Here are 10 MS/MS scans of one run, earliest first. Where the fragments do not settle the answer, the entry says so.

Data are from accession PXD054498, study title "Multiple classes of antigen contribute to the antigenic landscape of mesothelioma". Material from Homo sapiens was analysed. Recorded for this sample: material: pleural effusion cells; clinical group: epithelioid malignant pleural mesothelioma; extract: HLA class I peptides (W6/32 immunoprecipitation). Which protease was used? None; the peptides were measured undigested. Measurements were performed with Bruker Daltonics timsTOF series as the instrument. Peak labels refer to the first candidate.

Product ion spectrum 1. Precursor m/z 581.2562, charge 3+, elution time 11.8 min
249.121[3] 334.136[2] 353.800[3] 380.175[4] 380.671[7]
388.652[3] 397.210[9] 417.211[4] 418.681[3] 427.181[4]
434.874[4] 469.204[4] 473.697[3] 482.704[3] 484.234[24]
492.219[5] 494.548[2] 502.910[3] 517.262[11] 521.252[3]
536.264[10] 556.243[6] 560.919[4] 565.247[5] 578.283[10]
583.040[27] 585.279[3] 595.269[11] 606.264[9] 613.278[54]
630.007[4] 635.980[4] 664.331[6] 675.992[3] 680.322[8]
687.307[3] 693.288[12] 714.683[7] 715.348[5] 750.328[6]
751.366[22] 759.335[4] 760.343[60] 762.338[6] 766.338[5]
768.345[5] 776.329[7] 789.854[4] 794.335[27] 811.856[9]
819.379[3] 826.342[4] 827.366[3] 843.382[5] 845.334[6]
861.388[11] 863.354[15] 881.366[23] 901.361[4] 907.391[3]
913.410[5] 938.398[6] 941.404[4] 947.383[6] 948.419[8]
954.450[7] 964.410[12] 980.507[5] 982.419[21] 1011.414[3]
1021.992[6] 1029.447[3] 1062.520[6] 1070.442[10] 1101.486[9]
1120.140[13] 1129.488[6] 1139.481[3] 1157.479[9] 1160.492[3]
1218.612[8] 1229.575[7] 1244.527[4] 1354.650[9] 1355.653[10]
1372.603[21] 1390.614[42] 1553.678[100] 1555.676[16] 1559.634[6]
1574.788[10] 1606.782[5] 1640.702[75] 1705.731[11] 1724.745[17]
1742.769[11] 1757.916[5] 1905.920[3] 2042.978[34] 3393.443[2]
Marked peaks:
397.210	y3
484.234	y4
613.278	y5
760.343	y6
380.671	y6++
861.388	y7
948.419	y8
1390.614	y12
1553.678	y13
1640.702	y14
794.335	b7
881.366	b8
982.419	b9
1129.488	b10
565.247	b10++
380.175	y3-NH3
595.269	y5-H2O
843.382	y7-H2O
1372.603	y12-H2O
687.307	y12-NH3++
768.345	y13-H2O++
811.856	y14-H2O++
334.136	b3-H2O
776.329	b7-H2O
863.354	b8-H2O
964.410	b9-H2O
482.704	b9-H2O++
556.243	b10-H2O++
766.338	a7
1101.486	a10
249.121	internal TF
ID: TSYNRGDSTFESKSY
Confidence: near certain, 99%
Other contenders: none close
Monoisotopic mass: 1740.7591 Da
Mass error: -7.1 ppm
Share of listed intensity explained: 55%
Neutral mass: 1740.747 Da

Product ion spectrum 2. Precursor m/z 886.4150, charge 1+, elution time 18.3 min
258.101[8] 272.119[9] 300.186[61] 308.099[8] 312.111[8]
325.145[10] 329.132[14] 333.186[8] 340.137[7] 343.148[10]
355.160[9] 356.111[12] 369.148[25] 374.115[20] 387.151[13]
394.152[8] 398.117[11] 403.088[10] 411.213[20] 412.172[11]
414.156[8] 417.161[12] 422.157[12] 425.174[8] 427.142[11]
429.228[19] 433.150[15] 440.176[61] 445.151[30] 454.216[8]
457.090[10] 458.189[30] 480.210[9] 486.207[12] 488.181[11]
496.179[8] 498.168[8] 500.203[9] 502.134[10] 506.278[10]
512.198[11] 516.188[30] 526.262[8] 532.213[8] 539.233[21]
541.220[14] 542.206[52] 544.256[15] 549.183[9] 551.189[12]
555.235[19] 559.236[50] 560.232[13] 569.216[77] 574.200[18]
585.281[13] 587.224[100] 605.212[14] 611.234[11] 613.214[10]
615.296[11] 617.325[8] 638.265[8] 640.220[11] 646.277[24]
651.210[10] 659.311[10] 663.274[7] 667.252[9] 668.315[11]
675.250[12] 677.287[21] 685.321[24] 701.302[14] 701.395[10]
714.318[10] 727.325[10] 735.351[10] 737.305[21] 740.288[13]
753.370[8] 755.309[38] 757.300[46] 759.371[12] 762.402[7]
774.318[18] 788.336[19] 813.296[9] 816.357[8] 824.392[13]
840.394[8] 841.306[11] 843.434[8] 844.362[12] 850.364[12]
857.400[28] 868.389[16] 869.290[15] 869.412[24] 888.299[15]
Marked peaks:
300.186	y3
429.228	y4
544.256	y5
615.296	y6
272.119	b3
343.148	b4
458.189	b5
587.224	b6
755.309	b8
411.213	y4-H2O
668.315	y7-H2O
325.145	b4-H2O
440.176	b5-H2O
569.216	b6-H2O
737.305	b8-H2O
559.236	a6
727.325	a8
868.389	parent-H2O
258.101	internal AAD
387.151	internal AADE
560.232	a6 M+1
ID: EAAADEPAL
Confidence: very likely, 85%
Other contenders: EEGAAEPAL (long shot, 10%)
More than one sequence is compatible with the scan.
Monoisotopic mass: 885.4080 Da
Mass error: -0.3 ppm
Share of listed intensity explained: 36%
Neutral mass: 885.408 Da

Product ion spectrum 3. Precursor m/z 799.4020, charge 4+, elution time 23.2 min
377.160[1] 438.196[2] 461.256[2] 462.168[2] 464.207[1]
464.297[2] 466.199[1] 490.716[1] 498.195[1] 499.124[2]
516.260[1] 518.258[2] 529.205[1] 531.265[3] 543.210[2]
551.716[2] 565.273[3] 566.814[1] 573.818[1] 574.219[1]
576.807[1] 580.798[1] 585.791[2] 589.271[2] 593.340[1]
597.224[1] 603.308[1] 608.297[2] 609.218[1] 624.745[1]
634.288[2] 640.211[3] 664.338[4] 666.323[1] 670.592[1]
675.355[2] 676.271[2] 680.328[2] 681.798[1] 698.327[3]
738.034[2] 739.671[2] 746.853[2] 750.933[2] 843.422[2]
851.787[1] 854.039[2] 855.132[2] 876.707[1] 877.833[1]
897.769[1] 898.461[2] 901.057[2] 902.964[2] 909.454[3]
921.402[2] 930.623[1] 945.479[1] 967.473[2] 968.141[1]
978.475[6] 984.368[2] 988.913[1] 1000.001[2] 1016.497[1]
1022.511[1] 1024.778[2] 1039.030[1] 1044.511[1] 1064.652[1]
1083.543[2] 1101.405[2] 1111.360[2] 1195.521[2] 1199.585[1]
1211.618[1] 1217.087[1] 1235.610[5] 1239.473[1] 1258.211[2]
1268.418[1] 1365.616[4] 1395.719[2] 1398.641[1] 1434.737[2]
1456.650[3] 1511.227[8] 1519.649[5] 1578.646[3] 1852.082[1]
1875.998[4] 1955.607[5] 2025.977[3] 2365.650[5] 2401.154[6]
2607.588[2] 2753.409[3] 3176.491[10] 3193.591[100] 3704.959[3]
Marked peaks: none
ID: unknown
Neutral mass: 3193.579 Da

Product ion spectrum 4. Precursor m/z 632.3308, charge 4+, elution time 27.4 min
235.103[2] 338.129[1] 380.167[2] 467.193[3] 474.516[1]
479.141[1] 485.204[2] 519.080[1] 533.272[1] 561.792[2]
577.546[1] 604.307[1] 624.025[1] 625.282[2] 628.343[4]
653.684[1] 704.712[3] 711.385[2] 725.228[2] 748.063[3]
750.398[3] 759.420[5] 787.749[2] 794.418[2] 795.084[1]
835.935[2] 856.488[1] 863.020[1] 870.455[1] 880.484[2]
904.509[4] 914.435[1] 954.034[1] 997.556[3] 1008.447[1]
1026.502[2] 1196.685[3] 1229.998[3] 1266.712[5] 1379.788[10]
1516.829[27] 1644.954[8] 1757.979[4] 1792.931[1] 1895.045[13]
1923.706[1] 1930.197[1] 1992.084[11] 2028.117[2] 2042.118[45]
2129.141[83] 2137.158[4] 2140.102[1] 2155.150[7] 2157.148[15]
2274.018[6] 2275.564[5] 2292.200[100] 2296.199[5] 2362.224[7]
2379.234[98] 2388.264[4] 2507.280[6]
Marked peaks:
1266.712	y9
1379.788	y10
1516.829	y11
1644.954	y12
904.509	y13++
1895.045	y14
2042.118	y15
2129.141	y16
2292.200	y17
2379.234	y18
235.103	b2
485.204	b4
604.307	b14+++
2362.224	y18-NH3
380.167	b3-H2O
467.193	b4-H2O
338.129	internal SYS
ID: FSYSFSYKHLKHERLRKYH
Confidence: near certain, 99%
Other contenders: none close
Monoisotopic mass: 2525.3080 Da
Mass error: -5.5 ppm
Share of listed intensity explained: 76%
Neutral mass: 2525.294 Da

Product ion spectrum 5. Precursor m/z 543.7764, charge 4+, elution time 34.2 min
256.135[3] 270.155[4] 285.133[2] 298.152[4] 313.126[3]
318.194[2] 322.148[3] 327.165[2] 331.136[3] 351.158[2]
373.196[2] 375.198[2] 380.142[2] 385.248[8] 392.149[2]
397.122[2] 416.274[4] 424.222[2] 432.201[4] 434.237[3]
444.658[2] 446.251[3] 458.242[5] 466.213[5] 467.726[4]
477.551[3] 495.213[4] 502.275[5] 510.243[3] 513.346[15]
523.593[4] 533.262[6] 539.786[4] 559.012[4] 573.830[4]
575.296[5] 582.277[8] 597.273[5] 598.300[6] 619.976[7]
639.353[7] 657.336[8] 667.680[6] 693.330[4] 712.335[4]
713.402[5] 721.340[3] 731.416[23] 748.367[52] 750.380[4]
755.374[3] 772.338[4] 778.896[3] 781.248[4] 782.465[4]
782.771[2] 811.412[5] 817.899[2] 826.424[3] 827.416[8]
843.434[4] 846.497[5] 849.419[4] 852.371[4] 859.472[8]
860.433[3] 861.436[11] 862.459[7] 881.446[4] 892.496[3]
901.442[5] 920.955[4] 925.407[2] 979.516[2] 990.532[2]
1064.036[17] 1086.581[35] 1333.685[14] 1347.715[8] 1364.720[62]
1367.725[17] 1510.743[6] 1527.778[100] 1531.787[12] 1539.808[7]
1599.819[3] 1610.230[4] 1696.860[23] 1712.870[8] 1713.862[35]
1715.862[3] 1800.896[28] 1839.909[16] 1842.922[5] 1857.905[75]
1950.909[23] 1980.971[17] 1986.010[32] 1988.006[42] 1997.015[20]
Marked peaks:
385.248	y3
513.346	y4
731.416	y6
862.459	y7
573.830	y9++
639.353	y10++
1364.720	y11
1527.778	y12
1713.862	y13
1800.896	y14
1857.905	y15
619.976	y15+++
1986.010	y16
721.340	b11++
510.243	b12+++
713.402	y6-H2O
1347.715	y11-NH3
1696.860	y13-NH3
1839.909	y15-H2O
920.955	y15-NH3++
298.152	b2-NH3
712.335	b11-H2O++
313.126	internal GSW-H2O
331.136	internal GSW
ID: WKGSWYSMRKMSMKIRP
Confidence: near certain, 99%
Other contenders: none close
Monoisotopic mass: 2171.0955 Da
Mass error: -8.7 ppm
Share of listed intensity explained: 48%
Neutral mass: 2171.076 Da

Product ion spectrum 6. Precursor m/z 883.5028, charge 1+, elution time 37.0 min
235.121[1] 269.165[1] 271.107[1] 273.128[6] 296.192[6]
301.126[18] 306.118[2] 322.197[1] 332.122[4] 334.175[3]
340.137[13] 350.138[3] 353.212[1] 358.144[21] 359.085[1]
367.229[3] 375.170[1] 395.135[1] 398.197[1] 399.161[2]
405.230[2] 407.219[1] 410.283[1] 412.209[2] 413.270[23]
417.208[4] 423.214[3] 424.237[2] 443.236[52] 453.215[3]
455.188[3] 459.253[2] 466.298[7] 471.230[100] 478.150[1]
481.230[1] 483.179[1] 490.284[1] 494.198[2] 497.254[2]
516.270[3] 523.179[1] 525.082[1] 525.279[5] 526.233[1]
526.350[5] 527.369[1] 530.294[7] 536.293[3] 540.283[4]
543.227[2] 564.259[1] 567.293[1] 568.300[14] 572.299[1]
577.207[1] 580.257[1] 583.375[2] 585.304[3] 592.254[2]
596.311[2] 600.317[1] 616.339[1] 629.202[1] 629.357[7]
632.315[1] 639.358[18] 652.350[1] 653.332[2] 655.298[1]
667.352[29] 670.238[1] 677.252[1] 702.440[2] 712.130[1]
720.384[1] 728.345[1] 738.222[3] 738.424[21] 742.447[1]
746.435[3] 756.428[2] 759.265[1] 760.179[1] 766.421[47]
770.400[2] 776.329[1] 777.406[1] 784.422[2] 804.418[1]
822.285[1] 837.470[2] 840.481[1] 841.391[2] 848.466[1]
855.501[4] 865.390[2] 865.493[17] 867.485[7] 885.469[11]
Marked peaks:
413.270	y4
526.350	y5
583.375	y6
746.435	y7
301.126	b2
358.144	b3
471.230	b4
667.352	b6
766.421	b7
453.215	b4-H2O
273.128	a2
443.236	a4
639.358	a6
738.424	a7
865.493	parent-H2O
296.192	internal PVV
334.175	internal YGL
367.229	internal GLPV
ID: HYGLPVVV
Confidence: very likely, 95%
Other contenders: none close
Monoisotopic mass: 882.4963 Da
Mass error: -0.9 ppm
Share of listed intensity explained: 66%
Neutral mass: 882.496 Da

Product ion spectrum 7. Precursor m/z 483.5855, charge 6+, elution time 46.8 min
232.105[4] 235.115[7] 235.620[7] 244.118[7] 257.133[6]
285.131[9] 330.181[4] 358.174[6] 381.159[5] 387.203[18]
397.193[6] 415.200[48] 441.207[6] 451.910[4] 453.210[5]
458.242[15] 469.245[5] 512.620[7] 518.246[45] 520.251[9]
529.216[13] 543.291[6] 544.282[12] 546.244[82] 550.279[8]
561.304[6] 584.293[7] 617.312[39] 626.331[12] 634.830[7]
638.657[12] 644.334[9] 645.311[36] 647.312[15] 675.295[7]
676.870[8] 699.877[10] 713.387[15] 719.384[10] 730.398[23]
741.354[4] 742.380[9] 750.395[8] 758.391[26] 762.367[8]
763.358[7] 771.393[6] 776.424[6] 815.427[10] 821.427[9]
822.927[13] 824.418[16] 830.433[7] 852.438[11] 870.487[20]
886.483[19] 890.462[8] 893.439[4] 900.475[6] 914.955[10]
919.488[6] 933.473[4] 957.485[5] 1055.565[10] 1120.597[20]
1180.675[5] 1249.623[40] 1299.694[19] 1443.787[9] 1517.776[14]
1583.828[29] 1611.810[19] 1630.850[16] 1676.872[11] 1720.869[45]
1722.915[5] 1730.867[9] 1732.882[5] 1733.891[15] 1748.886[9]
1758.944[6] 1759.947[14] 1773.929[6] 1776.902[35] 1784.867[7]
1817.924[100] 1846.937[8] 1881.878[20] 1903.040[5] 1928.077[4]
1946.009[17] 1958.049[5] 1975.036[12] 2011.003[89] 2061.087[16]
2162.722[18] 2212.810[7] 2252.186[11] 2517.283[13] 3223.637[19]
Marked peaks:
453.210	y3
1249.623	y9
815.427	y12++
1776.902	y13
957.485	y14++
638.657	y14+++
2011.003	y15
2252.186	y17
358.174	b3
415.200	b4
546.244	b5
645.311	b6
758.391	b7
886.483	b8
1120.597	b10
824.418	b14++
1611.810	y12-H2O
397.193	b4-H2O
529.216	b5-NH3
741.354	b7-NH3
1630.850	b14-NH3
330.181	a3
387.203	a4
518.246	a5
617.312	a6
730.398	a7
458.242	internal VATW
550.279	internal HFHK
762.367	internal PHFHKD
763.358	internal PHFHKD M+1
ID: SRNGMVLKPHFHKDWQRRVATWF
Confidence: near certain, 99%
Other contenders: none close
Monoisotopic mass: 2895.4980 Da
Mass error: -9.9 ppm
Share of listed intensity explained: 47%
Neutral mass: 2895.469 Da

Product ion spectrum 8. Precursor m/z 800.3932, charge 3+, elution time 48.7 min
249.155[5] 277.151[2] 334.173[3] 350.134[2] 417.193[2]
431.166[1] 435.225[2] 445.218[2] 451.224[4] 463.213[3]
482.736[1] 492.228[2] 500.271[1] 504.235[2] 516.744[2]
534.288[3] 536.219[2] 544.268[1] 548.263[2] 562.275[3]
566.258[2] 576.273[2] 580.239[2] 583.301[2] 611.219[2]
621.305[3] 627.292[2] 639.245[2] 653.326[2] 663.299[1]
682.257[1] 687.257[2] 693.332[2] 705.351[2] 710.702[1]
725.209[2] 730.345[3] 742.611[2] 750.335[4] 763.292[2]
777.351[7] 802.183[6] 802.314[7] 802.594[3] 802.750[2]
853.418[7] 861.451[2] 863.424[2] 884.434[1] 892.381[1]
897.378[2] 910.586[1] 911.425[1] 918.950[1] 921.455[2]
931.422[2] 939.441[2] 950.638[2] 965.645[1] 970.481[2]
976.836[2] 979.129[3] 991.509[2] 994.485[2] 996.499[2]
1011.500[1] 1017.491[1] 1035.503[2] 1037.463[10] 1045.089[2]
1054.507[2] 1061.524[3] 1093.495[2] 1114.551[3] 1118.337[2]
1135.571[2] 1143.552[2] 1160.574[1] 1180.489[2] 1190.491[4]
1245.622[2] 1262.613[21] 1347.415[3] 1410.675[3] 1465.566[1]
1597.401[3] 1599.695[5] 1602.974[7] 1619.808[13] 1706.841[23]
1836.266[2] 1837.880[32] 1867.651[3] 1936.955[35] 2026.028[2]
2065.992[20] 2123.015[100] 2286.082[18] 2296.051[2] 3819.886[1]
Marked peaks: none
ID: unassigned
Neutral mass: 2398.158 Da

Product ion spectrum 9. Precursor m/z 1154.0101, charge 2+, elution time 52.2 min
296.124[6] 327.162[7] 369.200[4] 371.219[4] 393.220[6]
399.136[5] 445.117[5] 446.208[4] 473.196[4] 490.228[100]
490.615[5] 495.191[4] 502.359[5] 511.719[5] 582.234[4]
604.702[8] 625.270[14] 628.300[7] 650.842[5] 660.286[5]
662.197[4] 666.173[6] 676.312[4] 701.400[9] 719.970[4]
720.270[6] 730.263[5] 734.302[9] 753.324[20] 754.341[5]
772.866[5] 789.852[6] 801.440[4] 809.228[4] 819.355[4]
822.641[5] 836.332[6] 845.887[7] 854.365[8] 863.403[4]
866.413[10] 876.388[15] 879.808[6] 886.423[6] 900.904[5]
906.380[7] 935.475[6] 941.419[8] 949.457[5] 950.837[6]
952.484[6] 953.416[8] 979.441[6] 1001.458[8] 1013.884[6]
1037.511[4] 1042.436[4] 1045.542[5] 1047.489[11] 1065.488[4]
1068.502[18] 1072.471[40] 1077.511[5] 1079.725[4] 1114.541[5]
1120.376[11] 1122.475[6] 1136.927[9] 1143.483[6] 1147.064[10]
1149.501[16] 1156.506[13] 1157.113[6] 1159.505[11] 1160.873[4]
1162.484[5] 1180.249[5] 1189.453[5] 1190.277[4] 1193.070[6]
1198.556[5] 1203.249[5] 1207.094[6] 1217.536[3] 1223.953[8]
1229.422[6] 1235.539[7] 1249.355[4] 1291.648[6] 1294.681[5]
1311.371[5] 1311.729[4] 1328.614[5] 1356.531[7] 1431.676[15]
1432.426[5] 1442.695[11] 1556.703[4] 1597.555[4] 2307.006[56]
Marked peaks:
296.124	y2
490.228	y4
876.388	y8
1072.471	y10
1159.505	y11
625.270	b5
753.324	b6
854.365	b7
1001.458	b8
1235.539	b10
1431.676	b12
473.196	y4-NH3
836.332	b7-H2O
1217.536	b10-H2O
900.904	b16-NH3++
949.457	b17-NH3++
2307.006	parent
ID: (ac)-MNHTVQTFFSPVNSGQPPNY
Confidence: very likely, 90%
Other contenders: none close
Monoisotopic mass: 2306.0426 Da
Mass error: -16.0 ppm
Share of listed intensity explained: 39%
Neutral mass: 2306.006 Da

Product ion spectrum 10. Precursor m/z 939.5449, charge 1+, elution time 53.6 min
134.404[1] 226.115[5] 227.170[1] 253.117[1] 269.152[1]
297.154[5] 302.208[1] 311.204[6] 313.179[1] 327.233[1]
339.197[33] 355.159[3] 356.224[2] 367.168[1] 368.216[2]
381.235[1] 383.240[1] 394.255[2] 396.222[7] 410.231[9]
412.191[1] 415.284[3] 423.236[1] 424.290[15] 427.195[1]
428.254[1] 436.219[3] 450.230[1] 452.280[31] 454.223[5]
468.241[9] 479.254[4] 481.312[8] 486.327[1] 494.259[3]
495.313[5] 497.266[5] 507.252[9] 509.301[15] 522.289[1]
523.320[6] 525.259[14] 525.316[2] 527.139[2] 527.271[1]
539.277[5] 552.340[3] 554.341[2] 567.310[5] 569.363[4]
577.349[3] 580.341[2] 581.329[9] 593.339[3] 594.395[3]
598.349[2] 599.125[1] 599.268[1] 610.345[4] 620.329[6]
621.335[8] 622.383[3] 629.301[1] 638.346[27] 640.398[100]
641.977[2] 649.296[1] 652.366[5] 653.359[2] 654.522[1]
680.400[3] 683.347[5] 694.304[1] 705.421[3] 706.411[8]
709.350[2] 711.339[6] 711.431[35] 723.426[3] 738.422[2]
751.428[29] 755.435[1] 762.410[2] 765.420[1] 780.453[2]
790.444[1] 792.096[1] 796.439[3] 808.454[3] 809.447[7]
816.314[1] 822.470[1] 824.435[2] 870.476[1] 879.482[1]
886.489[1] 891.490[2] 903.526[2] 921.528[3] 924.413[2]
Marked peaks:
302.208	y3
415.284	y4
486.327	y5
640.398	y7
711.431	y8
454.223	b5
525.259	b6
638.346	b7
751.428	b8
808.454	b9
436.219	b5-H2O
507.252	b6-H2O
620.329	b7-H2O
790.444	b9-H2O
497.266	a6
610.345	a7
723.426	a8
780.453	a9
921.528	parent-H2O
226.115	internal APG
227.170	internal LL
297.154	internal APGA
339.197	internal PGAL
452.280	internal PGALL
509.301	internal PGALLG
ID: EVAPGALLGL
Confidence: near certain, 98%
Other contenders: none close
Monoisotopic mass: 938.5437 Da
Mass error: -6.4 ppm
Share of listed intensity explained: 60%
Neutral mass: 938.538 Da